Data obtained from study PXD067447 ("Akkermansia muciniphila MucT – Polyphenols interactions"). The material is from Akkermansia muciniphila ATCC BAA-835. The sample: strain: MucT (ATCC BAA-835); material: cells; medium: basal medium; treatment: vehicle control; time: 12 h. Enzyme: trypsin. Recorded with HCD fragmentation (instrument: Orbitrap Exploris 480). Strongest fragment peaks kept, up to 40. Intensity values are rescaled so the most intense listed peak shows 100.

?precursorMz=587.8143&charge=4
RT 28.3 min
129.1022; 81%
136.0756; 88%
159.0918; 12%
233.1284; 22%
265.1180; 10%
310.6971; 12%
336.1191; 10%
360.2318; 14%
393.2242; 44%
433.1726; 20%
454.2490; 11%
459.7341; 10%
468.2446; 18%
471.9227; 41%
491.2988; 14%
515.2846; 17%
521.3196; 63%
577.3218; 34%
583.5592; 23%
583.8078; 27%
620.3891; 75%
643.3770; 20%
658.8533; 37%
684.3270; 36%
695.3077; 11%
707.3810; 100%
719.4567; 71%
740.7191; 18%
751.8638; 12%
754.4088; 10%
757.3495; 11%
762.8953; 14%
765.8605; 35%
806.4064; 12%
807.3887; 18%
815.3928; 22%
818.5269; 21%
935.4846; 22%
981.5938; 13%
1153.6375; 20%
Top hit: KGSLEKYEPYGDYVVVKFAR, 99%
Formula: C110H166N26O31; Intensity explained: 84%; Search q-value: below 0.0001; Measured neutral mass: 2347.228 Da
Identified fragments: 393.22: y3, 521.32: y4, 620.39: y5, 310.70: y5^2, 719.46: y6, 360.23: y6^2, 818.53: y7, 981.59: y8, 491.30: y8^2, 1153.64: y10, 577.32: y10^2, 658.85: y11^2, 707.38: y12^2, 471.92: y12^3, 740.72: y19^3, 515.28: b5, 643.38: b6, 935.48: b8, 468.24: b8^2, 684.33: b12^2, 765.86: b13^2, 815.39: b14^2, 762.90: y13-H2O^2, 459.73: b8-NH3^2, 757.35: b13-NH3^2, 583.56: parent-NH3^4, 336.12: internal YGD, 433.17: internal PYGD, 695.31: internal PYGDYV, 136.08: Imm-Y, 583.81: parent-NH3^4+i